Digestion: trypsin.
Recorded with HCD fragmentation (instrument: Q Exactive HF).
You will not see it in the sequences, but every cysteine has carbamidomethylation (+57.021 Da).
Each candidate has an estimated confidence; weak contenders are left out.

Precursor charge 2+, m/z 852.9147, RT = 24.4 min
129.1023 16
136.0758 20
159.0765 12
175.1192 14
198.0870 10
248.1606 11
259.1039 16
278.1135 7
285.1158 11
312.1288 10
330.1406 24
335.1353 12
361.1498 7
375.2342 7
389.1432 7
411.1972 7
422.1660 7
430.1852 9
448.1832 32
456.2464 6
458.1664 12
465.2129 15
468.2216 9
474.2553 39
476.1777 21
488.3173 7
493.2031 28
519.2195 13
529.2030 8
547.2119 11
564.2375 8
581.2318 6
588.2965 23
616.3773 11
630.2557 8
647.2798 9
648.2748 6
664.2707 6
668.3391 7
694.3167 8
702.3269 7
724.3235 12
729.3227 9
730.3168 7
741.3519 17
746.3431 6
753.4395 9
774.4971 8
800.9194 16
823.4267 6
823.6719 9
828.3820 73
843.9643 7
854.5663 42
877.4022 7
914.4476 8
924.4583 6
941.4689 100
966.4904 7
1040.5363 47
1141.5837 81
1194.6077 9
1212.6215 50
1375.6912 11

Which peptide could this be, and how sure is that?
ASGNYATVISH[Oxidation]NPETK - 90%

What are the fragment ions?
129.10 (y1-H2O) | 136.08 (immonium Y) | 159.08 (b2) | 198.09 (b3-H2O) | 248.16 (y2) | 259.10 (int(SGN)) | 278.11 (int(NY)) | 312.13 (b4-H2O) | 330.14 (b4) | 335.14 (int(GNY)) | 422.17 (int(SGNY)) | 456.25 (y4-H2O) | 468.22 (int(ISH[Oxidation]N)) | 474.26 (y4) | 476.18 (b5-NH3) | 493.20 (b5) | 547.21 (b6-NH3) | 564.24 (b6) | 588.30 (y5) | 647.28 (b7-H2O) | 724.32 (y6-NH3) | 741.35 (y6) | 746.34 (b8-H2O) | 828.38 (y7) | 941.47 (y8) | 1040.54 (y9) | 1141.58 (y10) | 1194.61 (y11-H2O) | 1212.62 (y11) | 1375.69 (y12)

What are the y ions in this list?
y2, y4, y5, y6, y7, y8, y9, y10, y11 and y12.